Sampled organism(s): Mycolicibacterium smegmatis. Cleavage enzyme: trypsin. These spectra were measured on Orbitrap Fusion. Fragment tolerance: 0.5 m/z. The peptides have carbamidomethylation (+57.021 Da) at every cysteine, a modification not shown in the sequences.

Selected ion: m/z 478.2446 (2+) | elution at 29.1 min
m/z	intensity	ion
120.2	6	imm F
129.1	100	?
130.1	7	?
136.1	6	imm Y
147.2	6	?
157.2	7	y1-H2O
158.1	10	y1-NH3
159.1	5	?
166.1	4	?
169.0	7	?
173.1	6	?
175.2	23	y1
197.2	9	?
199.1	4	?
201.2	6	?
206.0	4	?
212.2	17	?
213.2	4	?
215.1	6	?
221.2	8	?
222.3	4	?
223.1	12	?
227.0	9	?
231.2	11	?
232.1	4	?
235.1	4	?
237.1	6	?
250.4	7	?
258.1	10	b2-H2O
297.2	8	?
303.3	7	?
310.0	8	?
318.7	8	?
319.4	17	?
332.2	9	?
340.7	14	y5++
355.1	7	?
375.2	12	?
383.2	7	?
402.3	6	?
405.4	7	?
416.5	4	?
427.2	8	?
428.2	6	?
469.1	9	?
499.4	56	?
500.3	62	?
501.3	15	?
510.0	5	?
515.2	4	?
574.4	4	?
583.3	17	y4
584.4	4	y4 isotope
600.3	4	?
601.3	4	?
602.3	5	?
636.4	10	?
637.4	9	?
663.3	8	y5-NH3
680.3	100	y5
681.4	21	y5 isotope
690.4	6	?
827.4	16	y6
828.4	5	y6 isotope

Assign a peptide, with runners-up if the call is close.
KFPNYMR
Assignment confidence: high
Runners-up: none close

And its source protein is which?
FAD-containing monooxygenase EthA (ethA, A0R665), residues 255 to 261.